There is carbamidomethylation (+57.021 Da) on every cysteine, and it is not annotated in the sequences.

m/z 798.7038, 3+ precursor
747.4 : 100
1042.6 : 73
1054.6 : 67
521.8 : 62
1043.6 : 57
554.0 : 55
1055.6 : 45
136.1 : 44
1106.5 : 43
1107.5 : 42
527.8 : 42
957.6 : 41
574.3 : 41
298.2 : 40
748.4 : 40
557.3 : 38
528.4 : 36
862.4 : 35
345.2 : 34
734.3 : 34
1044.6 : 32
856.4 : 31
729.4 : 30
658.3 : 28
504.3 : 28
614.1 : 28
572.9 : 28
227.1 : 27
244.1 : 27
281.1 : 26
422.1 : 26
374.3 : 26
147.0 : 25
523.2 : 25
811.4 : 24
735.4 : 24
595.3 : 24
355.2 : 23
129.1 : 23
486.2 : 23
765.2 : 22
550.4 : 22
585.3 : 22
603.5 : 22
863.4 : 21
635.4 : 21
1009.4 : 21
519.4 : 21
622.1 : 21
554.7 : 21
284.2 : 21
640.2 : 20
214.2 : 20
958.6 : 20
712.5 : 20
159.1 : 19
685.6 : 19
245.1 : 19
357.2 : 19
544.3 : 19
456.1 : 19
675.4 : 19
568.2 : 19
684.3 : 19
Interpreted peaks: y1 at 147.0, y2 at 244.1, y3 at 345.2, y7 at 747.4, y7 2+ at 374.3, y9 at 957.6, y10 at 1054.6, y10 2+ at 527.8, y17 2+ at 856.4, y1-H2O at 129.1, y2-NH3 at 227.1, b3-H3PO4 at 298.2, b5-H3PO4 at 585.3, b12-H3PO4 2+ at 622.1, a9 at 1009.4, Imm-W at 159.1, y7 isotope at 748.4, y9 isotope at 958.6, y10 isotope at 1055.6
Top hit: S(ph)NNWTPGEASDTPPLPPHATPK
Confidence: 0.65
Could also be: SNNWT(ph)PGEASDTPPLPPHATPK 0.20; another sequence or form 0.15
These differ only in where the modification sits.
Protein: Suppressor of yeast profilin deletion (SYP1, P25623) | Position in protein: 405-426 | Organism: Saccharomyces cerevisiae | Observed mass: 2393.090 Da

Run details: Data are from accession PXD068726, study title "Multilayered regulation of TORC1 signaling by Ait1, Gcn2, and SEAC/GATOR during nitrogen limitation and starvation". The sample originates from Saccharomyces cerevisiae. The study examines how the TORC1 regulators Ait1, Gcn2 and SEAC/GATOR tune TORC1 signalling in budding yeast as cells shift from glutamine to proline medium and then to complete nitrogen starvation. Phosphoproteomics, with total protein measured from the enrichment flow-through, is compared across mutant strains and nitrogen conditions. Digestion was done with trypsin. The data come from Orbitrap Fusion Lumos. Fragment tolerance: 0.5 m/z.